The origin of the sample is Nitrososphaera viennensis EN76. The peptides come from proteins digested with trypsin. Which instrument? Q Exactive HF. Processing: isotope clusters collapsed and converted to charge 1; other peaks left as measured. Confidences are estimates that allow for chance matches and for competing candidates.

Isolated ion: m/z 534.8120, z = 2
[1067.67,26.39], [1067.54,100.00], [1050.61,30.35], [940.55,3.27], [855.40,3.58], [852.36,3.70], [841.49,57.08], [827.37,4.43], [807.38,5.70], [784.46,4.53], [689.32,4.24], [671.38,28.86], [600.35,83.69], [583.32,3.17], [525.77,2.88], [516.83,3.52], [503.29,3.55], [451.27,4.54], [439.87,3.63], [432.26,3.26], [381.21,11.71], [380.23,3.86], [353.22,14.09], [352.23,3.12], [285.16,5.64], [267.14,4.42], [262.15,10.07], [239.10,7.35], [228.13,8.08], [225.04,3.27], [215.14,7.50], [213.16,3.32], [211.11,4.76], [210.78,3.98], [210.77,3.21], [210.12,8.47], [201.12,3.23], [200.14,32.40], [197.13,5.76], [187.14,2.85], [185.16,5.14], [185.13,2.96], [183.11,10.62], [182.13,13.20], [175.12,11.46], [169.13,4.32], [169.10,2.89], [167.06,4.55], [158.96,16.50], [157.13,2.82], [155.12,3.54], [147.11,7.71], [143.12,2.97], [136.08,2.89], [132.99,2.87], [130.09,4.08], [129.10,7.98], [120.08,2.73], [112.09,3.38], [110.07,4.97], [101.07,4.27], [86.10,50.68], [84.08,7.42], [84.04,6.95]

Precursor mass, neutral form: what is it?
Evaluating 2 × (m/z − 1.00728) gives 1067.609 Da.

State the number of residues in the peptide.
Number of residues: 11.

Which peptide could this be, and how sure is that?
QVGLAPAVASR (firm)

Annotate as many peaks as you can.
84.04 imm Q-NH3
86.10 imm L/I
101.07 a1
112.09 imm R-NH3
157.13 internal-LA-CO
169.10 internal-AP
175.12 y1
185.13 internal-LA
200.14 a2
210.12 b2-H2O
211.11 b2-NH3
228.13 b2
262.15 y2
267.14 b3-H2O
285.16 b3
353.22 internal-LAPA
380.23 b4-H2O
381.21 b4-NH3
432.26 y4
451.27 b5-H2O
503.29 y5
583.32 y6-NH3
600.35 y6
671.38 y7
784.46 y8
841.49 y9
940.55 y10

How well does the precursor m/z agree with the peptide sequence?
The expected m/z is 534.8116, making the error +0.7 ppm.

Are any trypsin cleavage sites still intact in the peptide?
Zero missed sites.